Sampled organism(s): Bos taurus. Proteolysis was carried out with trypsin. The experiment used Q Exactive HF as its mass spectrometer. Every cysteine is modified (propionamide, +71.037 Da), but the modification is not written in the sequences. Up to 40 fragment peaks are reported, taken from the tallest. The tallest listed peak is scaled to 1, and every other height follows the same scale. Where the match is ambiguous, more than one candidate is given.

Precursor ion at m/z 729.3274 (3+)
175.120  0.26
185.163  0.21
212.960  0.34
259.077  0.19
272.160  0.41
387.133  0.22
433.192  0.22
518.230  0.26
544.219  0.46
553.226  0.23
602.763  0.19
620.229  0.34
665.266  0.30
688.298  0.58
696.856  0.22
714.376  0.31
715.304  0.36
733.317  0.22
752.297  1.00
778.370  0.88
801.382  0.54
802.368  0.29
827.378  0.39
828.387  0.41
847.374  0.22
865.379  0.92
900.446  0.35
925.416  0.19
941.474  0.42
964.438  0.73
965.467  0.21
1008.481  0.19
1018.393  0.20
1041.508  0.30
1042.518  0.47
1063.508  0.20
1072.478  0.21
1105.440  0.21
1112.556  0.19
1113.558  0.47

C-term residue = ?
The residue is arginine (R).

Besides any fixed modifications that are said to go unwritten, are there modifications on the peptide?
Yes, the following: oxidation on M2 and oxidation on M15.

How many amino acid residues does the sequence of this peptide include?
The peptide has 19 residues.

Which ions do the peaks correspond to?
m/z 175.12: y1
m/z 259.08: b2-18
m/z 387.13: b3-18
m/z 433.19: y7^2+
m/z 518.23: y4
m/z 620.23: b5
m/z 665.27: y5
m/z 688.30: y6-64
m/z 715.30: b6-18
m/z 733.32: b6
m/z 752.30: y6
m/z 801.38: y7-64
m/z 847.37: y7-18
m/z 865.38: y7
m/z 900.45: y8-64
m/z 964.44: y8
m/z 1063.51: y9
m/z 1105.44: b10-18

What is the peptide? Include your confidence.
EM(ox)QSQISDTSVVLSM(ox)DNNR (almost certain, 99%)

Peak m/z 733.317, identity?
The ion at m/z 733.317 is b6, corresponding to the first 6 residues (EMQSQI), charge 1+.